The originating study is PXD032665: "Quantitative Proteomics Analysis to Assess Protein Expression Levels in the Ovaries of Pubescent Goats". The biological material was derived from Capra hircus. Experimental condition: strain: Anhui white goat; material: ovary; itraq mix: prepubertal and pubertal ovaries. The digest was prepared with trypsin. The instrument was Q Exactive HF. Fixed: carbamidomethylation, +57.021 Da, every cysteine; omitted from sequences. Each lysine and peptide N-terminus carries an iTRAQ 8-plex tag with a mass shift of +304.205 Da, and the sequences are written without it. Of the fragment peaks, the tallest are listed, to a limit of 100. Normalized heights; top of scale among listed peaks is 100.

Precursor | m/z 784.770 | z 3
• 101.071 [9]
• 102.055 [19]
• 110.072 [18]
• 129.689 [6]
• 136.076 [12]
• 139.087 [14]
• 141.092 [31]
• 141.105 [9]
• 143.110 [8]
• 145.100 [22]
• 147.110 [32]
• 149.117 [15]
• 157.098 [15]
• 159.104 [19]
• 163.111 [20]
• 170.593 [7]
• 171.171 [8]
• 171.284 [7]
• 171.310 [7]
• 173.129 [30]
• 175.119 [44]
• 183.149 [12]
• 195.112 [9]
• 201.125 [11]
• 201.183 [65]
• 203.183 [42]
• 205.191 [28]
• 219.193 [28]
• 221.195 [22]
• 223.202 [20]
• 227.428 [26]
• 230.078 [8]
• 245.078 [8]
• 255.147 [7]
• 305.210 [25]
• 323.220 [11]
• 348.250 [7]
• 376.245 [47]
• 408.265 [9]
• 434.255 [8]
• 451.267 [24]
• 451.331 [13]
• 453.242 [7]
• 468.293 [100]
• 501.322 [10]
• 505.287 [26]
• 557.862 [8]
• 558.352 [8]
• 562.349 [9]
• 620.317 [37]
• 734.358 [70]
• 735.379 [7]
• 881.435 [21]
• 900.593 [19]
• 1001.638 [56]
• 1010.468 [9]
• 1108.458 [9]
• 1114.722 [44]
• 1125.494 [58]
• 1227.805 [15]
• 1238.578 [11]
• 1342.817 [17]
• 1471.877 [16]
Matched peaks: 175.119: y1 | 468.293: y4 | 900.593: y5 | 1001.638: y6 | 501.322: y6++ | 1114.722: y7 | 557.862: y7++ | 1227.805: y8 | 1342.817: y9 | 1471.877: y10 | 376.245: b1 | 505.287: b2 | 620.317: b3 | 734.358: b4 | 881.435: b5 | 1010.468: b6 | 1125.494: b7 | 1238.578: b8 | 451.267: y4-NH3 | 1108.458: b7-NH3 | 348.250: a1 | 195.112: int. PP | 230.078: int. DN | 245.078: int. ED | 102.055: E immonium | 305.210: tag ion
Top candidate: AEDNFEDIITKPPVR
Confidence in the match: very strong
Also possible: n/a
Calculated monoisotopic mass: 2351.2946 Da
Intensity explained: 54%
Bonds covered: 12 of 14
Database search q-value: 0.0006